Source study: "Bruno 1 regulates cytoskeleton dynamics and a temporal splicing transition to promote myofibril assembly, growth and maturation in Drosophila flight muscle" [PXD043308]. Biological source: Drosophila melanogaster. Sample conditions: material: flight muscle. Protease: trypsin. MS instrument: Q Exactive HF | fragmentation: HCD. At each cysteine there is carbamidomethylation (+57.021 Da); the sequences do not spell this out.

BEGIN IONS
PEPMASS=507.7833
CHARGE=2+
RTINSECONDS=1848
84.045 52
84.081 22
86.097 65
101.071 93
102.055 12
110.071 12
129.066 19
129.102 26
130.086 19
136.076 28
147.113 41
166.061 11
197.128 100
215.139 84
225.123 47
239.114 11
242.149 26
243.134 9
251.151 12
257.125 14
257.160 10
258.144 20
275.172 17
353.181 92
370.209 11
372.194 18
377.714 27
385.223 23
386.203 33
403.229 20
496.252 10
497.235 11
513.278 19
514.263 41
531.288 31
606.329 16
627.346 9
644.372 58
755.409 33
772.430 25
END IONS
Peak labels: y1 147.113; y2 275.172; y3 403.229; y4 531.288; y5 644.372; y6 772.430; b2 243.134; y1-18 129.102; y1-17 130.086; y2-18 257.160; y2-17 258.144; y3-17 386.203; y4-18 513.278; y4-17 514.263; y5-17 627.346; y6-17 755.409; b2-18 225.123; b3-18 353.181; a1 102.055; a2 215.139; internal-LQ 242.149; internal-QQ 257.125; internal-QLQ 370.209; imm. E-18 84.045; imm. K-17 84.081; imm. L/I 86.097; imm. Q 101.071
Leading candidate: ELQLQQQK
Assignment confidence: 0.99
Modifications: none
Formula: C43H75N13O15
Monoisotopic mass: 1013.5506 Da
Error: +1.5 ppm
Share of listed intensity explained: 76%
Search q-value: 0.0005
Source protein: Aluminum tubes, isoform G (alt, Q960Y8)
Location: 686-693
Neutral mass: 1013.552 Da
Stretches of unproven order: E1-L2